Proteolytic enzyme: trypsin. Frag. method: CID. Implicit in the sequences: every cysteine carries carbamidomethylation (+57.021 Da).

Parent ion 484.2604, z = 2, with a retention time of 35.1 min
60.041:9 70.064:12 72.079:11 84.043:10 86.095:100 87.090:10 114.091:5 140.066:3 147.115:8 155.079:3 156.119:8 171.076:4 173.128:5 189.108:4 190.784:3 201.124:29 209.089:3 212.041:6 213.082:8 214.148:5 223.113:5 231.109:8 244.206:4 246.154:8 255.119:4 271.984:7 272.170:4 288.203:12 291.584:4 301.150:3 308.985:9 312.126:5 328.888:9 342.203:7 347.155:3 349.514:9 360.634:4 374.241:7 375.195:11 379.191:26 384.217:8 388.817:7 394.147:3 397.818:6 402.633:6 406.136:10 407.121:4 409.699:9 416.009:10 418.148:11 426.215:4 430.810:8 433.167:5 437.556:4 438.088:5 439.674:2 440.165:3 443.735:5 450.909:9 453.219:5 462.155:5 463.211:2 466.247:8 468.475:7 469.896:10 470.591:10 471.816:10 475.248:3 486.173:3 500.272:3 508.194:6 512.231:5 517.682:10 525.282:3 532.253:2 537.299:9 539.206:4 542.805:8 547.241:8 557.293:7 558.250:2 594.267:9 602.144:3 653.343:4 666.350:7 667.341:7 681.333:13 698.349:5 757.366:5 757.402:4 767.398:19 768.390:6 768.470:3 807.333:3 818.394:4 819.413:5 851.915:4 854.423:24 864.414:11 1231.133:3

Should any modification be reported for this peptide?
No modification to report.

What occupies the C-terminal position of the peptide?
Lysine (K).

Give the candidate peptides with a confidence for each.
LSTEYGGLK - high, 99%

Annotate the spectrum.
147.115 y1
374.241 y4
537.299 y5
666.350 y6
767.398 y7
854.423 y8
201.124 b2
594.267 b5
375.195 y7-H2O 2+
173.128 a2
475.248 precursor-H2O 2+
86.095 imm. L/I